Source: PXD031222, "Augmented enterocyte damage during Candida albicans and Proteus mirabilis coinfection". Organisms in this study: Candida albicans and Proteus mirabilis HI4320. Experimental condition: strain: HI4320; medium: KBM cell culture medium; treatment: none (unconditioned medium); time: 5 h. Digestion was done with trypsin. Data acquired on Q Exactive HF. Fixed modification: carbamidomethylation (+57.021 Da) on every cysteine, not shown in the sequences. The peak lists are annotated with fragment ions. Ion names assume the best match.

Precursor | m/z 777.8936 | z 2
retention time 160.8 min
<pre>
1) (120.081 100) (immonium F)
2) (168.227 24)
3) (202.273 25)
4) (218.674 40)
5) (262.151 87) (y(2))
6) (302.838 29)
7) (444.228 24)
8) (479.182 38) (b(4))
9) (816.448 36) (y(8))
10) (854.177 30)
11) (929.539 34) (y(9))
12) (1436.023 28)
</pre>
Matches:
#1 SDFEFILAGVVDSR, highly likely
Formula: C70H107N17O23; Monoisotopic mass: 1553.7726 Da; Precursor error: +0.0 ppm; Bond coverage: 4 of 13; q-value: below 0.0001; From protein: Bifunctional aspartokinase/homoserine dehydrogenase (metL, B4F180); Organism: Proteus mirabilis; Neutral mass: 1553.773 Da; Order taken from the database: S1-E4, L7-D12, S13-R14